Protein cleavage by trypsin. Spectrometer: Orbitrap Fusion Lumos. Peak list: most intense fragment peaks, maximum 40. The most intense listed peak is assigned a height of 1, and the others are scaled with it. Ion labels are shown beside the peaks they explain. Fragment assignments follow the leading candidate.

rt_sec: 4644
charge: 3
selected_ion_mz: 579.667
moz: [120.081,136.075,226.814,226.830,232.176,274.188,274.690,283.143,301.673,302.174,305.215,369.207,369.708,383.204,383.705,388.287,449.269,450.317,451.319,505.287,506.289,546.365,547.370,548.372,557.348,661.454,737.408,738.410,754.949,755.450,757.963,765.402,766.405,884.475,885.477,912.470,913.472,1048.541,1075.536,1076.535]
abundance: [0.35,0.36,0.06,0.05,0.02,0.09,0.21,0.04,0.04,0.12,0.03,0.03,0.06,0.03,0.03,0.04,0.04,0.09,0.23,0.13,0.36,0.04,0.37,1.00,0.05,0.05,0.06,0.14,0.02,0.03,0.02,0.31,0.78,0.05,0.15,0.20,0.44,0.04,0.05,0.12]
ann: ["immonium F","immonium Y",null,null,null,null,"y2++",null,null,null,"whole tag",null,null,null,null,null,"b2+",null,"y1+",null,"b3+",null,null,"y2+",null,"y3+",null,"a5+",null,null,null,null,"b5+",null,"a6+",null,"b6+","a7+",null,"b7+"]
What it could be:
  [TMTpro]-GSGPYFYLPK[TMTpro], probability 99%
Bonds covered: 7 of 9; Observed mass: 1735.979 Da; Residues whose order the peaks leave open: G1-S2, P4-Y5